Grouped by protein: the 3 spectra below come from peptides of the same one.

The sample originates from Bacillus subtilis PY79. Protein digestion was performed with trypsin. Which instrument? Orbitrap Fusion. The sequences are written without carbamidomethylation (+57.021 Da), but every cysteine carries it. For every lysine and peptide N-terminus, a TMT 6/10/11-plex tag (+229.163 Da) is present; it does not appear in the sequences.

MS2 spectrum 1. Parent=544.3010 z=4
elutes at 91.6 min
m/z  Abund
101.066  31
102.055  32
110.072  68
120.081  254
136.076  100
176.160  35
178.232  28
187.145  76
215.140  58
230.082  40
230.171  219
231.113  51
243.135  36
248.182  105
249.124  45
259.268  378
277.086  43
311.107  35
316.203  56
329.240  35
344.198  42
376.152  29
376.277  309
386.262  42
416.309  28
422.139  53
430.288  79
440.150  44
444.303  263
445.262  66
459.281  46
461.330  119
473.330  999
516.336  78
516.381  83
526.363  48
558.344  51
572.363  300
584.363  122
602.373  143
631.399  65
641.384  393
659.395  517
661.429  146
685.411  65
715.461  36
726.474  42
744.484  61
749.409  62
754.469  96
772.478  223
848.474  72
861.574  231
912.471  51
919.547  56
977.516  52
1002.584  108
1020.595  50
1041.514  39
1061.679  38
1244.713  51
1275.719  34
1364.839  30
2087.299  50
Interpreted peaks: 376.277 = y1; 473.330 = y2; 602.373 = y3; 749.409 = y4; 912.471 = y5; 1041.514 = y6; 444.303 = b2; 572.363 = b3; 659.395 = b4; 772.478 = b5; 919.547 = b6; 1020.595 = b7; 584.363 = y3-H2O; 685.411 = y4-CH4SO; 848.474 = y5-CH4SO; 977.516 = y6-CH4SO; 641.384 = b4-H2O; 754.469 = b5-H2O; 1002.584 = b7-H2O; 1244.713 = b9-H2O; 416.309 = a2; 631.399 = a4; 744.484 = a5; 187.145 = int TI-CO; 215.140 = int TI; 231.113 = int FT-H2O; 243.135 = int IE; 249.124 = int FT; 277.086 = int M(+15.99)E; 311.107 = int YM(+15.99); 422.139 = int EYM(+15.99)-H2O; 440.150 = int EYM(+15.99); 102.055 = imm(E); 120.081 = imm(F); 136.076 = imm(Y); 230.171 = whole tag
First choice: TLQSLFTIEYM(+15.99)EPK
Estimated probability: 99%

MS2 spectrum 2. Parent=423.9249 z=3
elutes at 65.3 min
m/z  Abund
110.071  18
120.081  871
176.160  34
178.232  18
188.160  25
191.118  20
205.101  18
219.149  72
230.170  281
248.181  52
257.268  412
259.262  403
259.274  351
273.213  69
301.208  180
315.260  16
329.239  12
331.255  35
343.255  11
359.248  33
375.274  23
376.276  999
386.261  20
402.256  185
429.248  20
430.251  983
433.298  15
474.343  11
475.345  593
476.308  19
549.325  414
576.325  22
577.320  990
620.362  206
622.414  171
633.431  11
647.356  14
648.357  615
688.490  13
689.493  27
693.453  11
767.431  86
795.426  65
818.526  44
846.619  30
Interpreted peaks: 376.276 = y1; 475.345 = y2; 622.414 = y3; 693.453 = y4; 301.208 = b1; 430.251 = b2; 577.320 = b3; 648.357 = b4; 795.426 = b5; 359.248 = y1-NH3; 273.213 = a1; 402.256 = a2; 549.325 = a3; 620.362 = a4; 767.431 = a5; 120.081 = imm(F); 230.170 = whole tag
First choice: AEFAFVK
Estimated probability: 99%

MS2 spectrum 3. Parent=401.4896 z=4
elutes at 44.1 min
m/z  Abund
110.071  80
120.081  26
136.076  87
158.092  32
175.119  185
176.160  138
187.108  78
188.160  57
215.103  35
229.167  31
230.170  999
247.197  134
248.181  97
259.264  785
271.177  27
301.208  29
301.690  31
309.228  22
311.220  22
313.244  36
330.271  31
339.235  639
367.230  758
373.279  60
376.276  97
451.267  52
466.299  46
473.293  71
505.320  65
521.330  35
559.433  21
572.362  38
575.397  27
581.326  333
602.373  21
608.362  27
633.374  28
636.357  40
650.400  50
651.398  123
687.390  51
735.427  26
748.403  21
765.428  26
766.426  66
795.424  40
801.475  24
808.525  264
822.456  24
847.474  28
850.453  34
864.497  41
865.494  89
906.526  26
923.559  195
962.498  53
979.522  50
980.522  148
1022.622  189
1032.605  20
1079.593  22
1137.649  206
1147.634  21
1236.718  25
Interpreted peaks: 175.119 = y1; 451.267 = y3; 808.525 = y4; 923.559 = y5; 1022.622 = y6; 1137.649 = y7; 1236.718 = y8; 367.230 = b1; 466.299 = b2; 581.326 = b3; 795.424 = b5; 158.092 = y1-NH3; 271.177 = y2-NH3; 906.526 = y5-NH3; 339.235 = a1; 187.108 = int VD-CO; 215.103 = int VD; 473.293 = int DK; 521.330 = int KY; 572.362 = int VDK; 636.357 = int DKY; 687.390 = int DVDK; 735.427 = int VDKY; 110.071 = imm(H); 136.076 = imm(Y); 230.170 = whole tag
First choice: HVDVDKYLR
Estimated probability: 99%

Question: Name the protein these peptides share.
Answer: Inner spore coat protein H (cotH, Q45535).

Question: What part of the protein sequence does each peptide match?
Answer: AEFAFVK (109-115), HVDVDKYLR (208-216), TLQSLFTIEYMEPK (299-312).

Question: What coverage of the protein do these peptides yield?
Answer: 8% coverage, from 30 of 362 residues.